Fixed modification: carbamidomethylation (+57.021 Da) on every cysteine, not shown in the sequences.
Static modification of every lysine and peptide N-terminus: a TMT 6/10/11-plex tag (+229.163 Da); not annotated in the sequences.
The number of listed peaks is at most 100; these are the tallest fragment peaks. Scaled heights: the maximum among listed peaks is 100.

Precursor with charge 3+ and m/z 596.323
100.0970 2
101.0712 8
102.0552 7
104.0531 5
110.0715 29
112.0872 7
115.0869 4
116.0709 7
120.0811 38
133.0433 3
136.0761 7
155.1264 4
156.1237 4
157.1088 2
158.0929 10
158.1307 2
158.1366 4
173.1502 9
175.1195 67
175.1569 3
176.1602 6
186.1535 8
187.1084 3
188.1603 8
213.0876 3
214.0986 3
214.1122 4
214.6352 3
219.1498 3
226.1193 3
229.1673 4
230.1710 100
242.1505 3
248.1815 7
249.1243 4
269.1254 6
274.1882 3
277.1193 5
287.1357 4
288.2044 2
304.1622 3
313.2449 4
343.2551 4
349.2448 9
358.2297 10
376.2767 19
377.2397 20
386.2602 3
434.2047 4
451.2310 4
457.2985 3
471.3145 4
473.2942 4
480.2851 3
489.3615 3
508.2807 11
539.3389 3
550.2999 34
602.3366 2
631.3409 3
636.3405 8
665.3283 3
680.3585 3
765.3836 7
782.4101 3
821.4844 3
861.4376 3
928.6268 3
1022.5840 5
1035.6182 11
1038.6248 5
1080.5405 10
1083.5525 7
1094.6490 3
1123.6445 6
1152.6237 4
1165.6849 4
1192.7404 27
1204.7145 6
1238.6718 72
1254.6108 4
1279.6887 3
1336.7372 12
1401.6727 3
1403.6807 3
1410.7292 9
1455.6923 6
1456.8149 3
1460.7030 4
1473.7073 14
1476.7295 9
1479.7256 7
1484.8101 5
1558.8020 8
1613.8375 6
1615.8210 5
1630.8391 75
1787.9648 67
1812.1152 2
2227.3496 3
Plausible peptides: {"FMQEKDVFER": "99%"}
Formula: C75[13C]8H129N17[15N]2O22S | Theoretical neutral mass: 1785.9489 Da | Matched intensity: 39% | Cleavages seen: 9 of 9 | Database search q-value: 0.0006 | Protein's organism: Homo sapiens | Measured neutral mass: 1785.947 Da | Residues the ladder does not order: none
Labelled peaks: 230.1710 -> cleaved tag, 175.1195 -> y(1), 120.0811 -> Imm-F, 550.2999 -> y(4), 377.2397 -> b(1), 1336.7372 -> b(7), 508.2807 -> b(2), 158.0929 -> y(1)-17, 1410.7292 -> y(9), 349.2448 -> a(1), 101.0712 -> Imm-Q, 636.3405 -> b(3), 112.0872 -> Imm-R-17, 102.0552 -> Imm-E, 765.3836 -> b(4), 1022.5840 -> y(6), 104.0531 -> Imm-M, 287.1357 -> y(2)-17, 451.2310 -> y(3), 434.2047 -> y(3)-17, 304.1622 -> y(2), 665.3283 -> y(5), 631.3409 -> y(8)-18^2, 226.1193 -> y(3)^2, 1279.6887 -> y(8), 480.2851 -> a(2), 157.1088 -> y(1)-18, 602.3366 -> int. EKD

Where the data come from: The sample was taken from Homo sapiens. Conditions of this sample: strain: iPSC line with NKX2-1 GFP and SFTPC tdTomato reporters; material: iPSC-derived alveolar epithelial type 2 cells; genotype: doxycycline-inducible KRAS G12D in AAVS1; extract: whole proteome; tmt mix: doxycycline vs vehicle. The protease here was trypsin. The spectra were recorded on Q Exactive HF-X. Peaks come from MaxQuant's processed lists, in which most multiply charged fragments are given as 1+.